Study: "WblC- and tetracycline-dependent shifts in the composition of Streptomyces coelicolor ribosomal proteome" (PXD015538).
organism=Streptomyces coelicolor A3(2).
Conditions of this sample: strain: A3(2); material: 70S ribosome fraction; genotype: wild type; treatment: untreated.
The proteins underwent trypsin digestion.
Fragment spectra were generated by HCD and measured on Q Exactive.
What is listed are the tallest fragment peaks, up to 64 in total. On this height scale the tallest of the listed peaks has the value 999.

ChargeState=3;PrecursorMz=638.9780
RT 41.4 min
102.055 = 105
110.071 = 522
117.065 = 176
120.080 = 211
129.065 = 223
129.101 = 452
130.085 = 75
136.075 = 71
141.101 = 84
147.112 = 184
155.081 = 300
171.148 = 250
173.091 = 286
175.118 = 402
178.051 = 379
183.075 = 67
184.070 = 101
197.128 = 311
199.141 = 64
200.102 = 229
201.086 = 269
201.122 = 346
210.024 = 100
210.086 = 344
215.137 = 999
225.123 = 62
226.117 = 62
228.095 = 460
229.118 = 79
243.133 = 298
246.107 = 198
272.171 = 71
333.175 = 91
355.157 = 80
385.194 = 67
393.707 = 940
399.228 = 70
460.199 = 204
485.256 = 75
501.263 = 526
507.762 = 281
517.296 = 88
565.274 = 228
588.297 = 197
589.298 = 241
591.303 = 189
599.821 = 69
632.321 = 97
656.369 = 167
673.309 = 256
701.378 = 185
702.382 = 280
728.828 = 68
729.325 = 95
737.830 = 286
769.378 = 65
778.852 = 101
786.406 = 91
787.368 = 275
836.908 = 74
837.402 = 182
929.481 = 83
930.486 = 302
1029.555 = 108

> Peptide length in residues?
Number of residues: 16.

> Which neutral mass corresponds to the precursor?
The neutral mass is 1913.912 Da, from (m/z − 1.00728) × 3.

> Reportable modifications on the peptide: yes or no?
The answer is no.

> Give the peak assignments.
* 215.137 = a2
* 393.707 = y6(2+)
* 110.071 = immonium H
* 175.118 = y1
* 201.122 = int. VE-CO
* 243.133 = b2
* 737.830 = y12(2+)
* 507.762 = y8(2+)
* 787.368 = y13(2+)
* 673.309 = y11(2+)
* 171.148 = int. VV-CO
* 565.274 = y9(2+)
* 120.080 = immonium F
* 102.055 = a1
* 778.852 = y13-NH3(2+)
* 632.321 = y5-NH3
* 729.325 = y12-NH3(2+)
* 786.406 = y6
* 229.118 = int. VE
* 485.256 = y4-NH3
* 836.908 = y14(2+)
* 728.828 = y12-H2O(2+)
* 385.194 = y6-NH3(2+)
* 769.378 = y6-NH3
* 199.141 = int. VV
* 225.123 = b2-H2O

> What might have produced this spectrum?
1. EIVVETDDIDHFGNRR [99%]

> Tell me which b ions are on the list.
b2.

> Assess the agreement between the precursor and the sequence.
The mass error is -5.7 ppm, as the calculated m/z is 638.9817.